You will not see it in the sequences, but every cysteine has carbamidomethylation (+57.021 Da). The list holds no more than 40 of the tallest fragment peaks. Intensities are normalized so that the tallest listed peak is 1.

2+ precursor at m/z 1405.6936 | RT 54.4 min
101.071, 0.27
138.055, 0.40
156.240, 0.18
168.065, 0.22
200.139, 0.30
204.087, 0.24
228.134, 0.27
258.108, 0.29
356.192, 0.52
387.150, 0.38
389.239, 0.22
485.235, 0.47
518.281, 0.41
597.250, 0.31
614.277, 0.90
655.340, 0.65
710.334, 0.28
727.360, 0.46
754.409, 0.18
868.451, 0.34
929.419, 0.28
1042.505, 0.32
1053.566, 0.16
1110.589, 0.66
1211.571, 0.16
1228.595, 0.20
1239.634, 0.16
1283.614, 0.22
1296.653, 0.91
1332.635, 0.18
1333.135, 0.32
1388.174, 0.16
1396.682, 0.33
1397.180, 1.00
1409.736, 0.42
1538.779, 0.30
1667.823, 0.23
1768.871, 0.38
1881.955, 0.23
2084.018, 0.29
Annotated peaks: 101.071 is imm Q, 200.139 is a2, 228.134 is b2, 258.108 is internal QE, 356.192 is b3, 387.150 is internal QEE, 389.239 is y3, 485.235 is b4, 518.281 is y4, 597.250 is b5-NH3, 614.277 is b5, 655.340 is y5, 710.334 is b6-NH3, 727.360 is b6, 754.409 is y6, 868.451 is y7, 929.419 is b8, 1042.505 is b9, 1053.566 is y9, 1110.589 is y10, 1211.571 is b22²⁺, 1239.634 is y11, 1283.614 is y23-NH3²⁺, 1296.653 is y12, 1332.635 is b24²⁺, 1333.135 is b24²⁺ isotope, 1396.682 is precursor-H2O²⁺, 1397.180 is precursor-NH3²⁺, 1409.736 is y13, 1538.779 is y14, 1667.823 is y15, 1768.871 is y16, 1881.955 is y17, 2084.018 is y19
Best hit: NLQEEISDLTEQ(deam)LGEGGKNVHELEK
How sure: near certain
Mods: deamidation on Q12
Chemical formula: C118H192N32O47
Precursor error: +3.9 ppm
Neutral mass: 2809.373 Da

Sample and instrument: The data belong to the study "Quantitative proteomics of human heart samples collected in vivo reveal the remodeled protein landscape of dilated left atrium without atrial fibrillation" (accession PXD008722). Derived from Homo sapiens. Conditions of this sample: material: right atrium biopsy; clinical group: mitral valve regurgitation; fraction: 10. Proteolytic enzyme: trypsin. Mass spectrometer Q Exactive, fragmentation HCD.